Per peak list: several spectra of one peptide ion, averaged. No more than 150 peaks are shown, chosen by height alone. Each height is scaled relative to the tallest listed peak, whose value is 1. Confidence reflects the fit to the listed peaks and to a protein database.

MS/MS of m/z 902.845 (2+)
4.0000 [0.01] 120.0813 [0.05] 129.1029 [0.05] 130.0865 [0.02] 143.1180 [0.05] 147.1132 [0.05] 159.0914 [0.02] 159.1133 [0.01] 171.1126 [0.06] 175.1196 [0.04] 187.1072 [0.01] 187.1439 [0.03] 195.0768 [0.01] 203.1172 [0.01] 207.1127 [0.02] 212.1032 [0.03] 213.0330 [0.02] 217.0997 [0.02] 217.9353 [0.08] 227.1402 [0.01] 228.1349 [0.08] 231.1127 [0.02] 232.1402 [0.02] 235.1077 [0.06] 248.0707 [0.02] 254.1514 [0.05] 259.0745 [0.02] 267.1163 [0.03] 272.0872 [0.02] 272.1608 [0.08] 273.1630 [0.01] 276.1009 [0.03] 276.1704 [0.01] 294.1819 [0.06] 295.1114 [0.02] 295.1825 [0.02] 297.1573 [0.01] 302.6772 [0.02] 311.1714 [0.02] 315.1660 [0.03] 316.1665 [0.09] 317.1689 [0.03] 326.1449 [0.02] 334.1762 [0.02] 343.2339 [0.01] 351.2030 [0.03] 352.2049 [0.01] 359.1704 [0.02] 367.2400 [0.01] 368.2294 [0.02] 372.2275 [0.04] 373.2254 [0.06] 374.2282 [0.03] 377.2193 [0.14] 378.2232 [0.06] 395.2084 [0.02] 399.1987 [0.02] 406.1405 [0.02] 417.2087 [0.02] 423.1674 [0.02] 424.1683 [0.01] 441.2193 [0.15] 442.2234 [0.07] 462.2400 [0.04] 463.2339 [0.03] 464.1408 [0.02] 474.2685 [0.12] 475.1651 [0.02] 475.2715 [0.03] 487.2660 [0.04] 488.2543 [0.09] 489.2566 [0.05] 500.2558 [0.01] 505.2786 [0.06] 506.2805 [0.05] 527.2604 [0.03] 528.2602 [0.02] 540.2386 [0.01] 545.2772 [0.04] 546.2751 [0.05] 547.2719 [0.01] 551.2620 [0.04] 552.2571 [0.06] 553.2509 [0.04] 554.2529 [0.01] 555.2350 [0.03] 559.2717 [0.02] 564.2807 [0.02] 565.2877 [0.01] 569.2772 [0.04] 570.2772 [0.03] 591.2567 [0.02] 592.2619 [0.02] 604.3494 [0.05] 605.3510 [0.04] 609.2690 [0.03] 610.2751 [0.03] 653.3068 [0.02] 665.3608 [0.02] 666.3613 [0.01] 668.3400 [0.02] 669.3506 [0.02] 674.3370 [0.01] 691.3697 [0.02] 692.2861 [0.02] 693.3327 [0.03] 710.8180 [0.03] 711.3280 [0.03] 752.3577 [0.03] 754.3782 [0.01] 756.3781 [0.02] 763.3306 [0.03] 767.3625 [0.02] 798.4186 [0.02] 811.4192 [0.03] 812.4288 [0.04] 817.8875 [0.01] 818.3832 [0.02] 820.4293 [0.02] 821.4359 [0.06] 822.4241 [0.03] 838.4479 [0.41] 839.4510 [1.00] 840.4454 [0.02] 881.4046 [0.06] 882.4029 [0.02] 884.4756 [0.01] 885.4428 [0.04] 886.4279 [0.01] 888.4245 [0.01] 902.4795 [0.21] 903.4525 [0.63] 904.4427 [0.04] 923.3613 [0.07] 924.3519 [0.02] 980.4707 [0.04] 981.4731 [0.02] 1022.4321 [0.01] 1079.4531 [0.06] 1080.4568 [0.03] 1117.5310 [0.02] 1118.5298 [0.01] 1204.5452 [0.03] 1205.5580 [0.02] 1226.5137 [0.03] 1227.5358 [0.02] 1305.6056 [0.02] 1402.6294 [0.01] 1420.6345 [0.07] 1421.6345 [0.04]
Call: SC[Carbamidomethyl]DTDFGVC[Carbamidomethyl]AHC[Carbamidomethyl]YGR
P(correct): 90%
Close rivals: -
Modifications: carbamidomethylation on C2, carbamidomethylation on C9 and carbamidomethylation on C12; Intensity explained: 7%; Residues whose order the peaks leave open: S1-C2, D3-T4
Peak assignments: [(175.1196, "y1 +R"), (232.1402, "y2 +G"), (395.2084, "y3 +Y"), (555.2350, "y4 +C[Carbamidomethyl]"), (692.2861, "y5 +H"), (763.3306, "y6 +A"), (923.3613, "y7 +C[Carbamidomethyl]"), (1022.4321, "y8 +V"), (1079.4531, "y9 +G"), (540.2386, "y9++"), (1226.5137, "y10 +F"), (248.0707, "b2 +SC[Carbamidomethyl]"), (464.1408, "b4 +DT"), (120.0813, "imm(F)"), (924.3519, "y7 isotope"), (1080.4568, "y9 isotope"), (1227.5358, "y10 isotope")]

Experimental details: Sampled organism(s): Escherichia coli. Fragmentation was done with HCD.